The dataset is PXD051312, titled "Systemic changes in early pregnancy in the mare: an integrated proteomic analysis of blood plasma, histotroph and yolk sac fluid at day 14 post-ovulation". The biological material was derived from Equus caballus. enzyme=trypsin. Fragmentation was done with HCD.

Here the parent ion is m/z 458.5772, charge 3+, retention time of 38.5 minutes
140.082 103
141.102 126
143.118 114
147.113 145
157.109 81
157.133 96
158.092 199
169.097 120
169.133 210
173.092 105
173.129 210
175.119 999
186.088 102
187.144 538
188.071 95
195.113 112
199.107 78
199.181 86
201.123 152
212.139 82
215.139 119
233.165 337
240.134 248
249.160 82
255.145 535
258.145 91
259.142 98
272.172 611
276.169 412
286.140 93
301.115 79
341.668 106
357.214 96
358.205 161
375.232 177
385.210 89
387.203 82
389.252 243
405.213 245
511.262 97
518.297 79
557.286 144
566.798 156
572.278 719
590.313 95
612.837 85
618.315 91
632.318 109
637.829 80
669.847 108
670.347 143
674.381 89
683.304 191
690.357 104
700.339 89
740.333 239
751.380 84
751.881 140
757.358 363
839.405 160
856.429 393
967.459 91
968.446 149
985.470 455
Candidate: LFKEVGQDGQPR
Estimated confidence: 99%
Modified residues: none
Calculated monoisotopic mass: 1372.7099 Da
Mass error: -0.1 ppm
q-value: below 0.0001
Protein's organism: Equus caballus
Neutral mass: 1372.710 Da
Order not shown by the fragments: L1-F2, D8-Q10
Matched peaks:
- y1-H2O, 157.109
- y1-NH3, 158.092
- y1, 175.119
- internal GQ, 186.088
- a2, 233.165
- internal KE-H2O, 240.134
- y2-NH3, 255.145
- internal KE, 258.145
- y2, 272.172
- internal FK, 276.169
- internal EVG, 286.140
- internal GQD, 301.115
- y6-H2O++, 341.668
- internal KEV, 357.214
- internal FKE-H2O, 387.203
- b3, 389.252
- internal FKE, 405.213
- b4, 518.297
- y10++, 557.286
- y5, 572.278
- b6, 674.381
- y6-NH3, 683.304
- y6, 700.339
- y7-NH3, 740.333
- y7, 757.358
- y8-NH3, 839.405
- y8, 856.429
- y9-H2O, 967.459
- y9-NH3, 968.446
- y9, 985.470